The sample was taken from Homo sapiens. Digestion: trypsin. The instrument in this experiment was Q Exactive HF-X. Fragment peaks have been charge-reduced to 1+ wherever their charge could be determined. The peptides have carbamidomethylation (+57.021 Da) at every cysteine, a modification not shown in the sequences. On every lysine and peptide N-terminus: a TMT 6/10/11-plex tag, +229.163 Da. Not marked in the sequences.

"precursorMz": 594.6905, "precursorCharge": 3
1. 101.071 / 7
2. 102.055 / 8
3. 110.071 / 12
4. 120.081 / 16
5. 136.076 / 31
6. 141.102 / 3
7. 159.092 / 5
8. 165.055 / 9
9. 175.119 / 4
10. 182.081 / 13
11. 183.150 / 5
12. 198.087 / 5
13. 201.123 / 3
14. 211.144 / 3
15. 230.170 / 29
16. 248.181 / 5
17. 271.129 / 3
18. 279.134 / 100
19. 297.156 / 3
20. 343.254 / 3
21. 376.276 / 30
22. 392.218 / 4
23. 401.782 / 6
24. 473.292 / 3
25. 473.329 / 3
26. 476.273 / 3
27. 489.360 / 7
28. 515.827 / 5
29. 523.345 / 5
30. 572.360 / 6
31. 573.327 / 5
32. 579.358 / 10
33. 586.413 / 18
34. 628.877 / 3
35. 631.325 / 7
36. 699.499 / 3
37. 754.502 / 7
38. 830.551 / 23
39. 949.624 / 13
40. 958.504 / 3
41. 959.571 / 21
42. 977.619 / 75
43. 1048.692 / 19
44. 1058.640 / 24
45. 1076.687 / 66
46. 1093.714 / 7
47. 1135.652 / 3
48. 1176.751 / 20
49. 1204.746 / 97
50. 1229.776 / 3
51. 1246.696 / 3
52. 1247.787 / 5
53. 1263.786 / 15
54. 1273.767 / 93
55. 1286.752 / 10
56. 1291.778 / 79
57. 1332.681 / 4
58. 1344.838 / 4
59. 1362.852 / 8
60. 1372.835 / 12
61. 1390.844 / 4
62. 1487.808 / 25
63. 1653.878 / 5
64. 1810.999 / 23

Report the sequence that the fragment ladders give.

The precursor is at m/z 594.6905, its charge is 3+, and its neutral mass is 1781.050 Da.

y ions, from the C-terminus, starting at water plus a proton (19.018):
y1 182.081: +163.063 = Y
y2 279.134: +97.053 = P
y3 392.218: +113.084 = L/I
MH+ - last y ion: 1389.84 = an unresolved gap

With a proton (1.007) as the starting point, the b ladder from the N-terminus reads:
b? 830.551: +829.544 = an unresolved gap
b? 977.619: +147.068 = F
b? 1076.687: +99.068 = V
b? 1204.746: +128.059 = Q
b? 1291.778: +87.032 = S
b? 1390.844: +99.066 = V
What remains between the final b ion and the whole peptide (MH+, less water)? 373.20 = an unresolved gap

Sequence with mass gaps: <gap 829.544>FVQSVLPY. I and L are not distinguished.

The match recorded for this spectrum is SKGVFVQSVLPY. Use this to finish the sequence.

829.544 = (+229.16)-SK(+229.16)GV (calculated 829.543)
Total: 1781.049 Da calculated, 1781.050 Da from the precursor.

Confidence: 0.99
Interpreted peaks: [(101.071, "immonium Q"), (120.081, "immonium F"), (136.076, "immonium Y"), (182.081, "y1"), (183.150, "int(LP-CO)"), (211.144, "int(LP)"), (230.170, "tag ion"), (279.134, "y2"), (392.218, "y3"), (830.551, "b4"), (949.624, "a5"), (977.619, "b5"), (1048.692, "a6"), (1076.687, "b6"), (1176.751, "a7"), (1204.746, "b7"), (1263.786, "a8"), (1273.767, "b8-H2O"), (1291.778, "b8"), (1362.852, "a9"), (1372.835, "b9-H2O"), (1390.844, "b9")]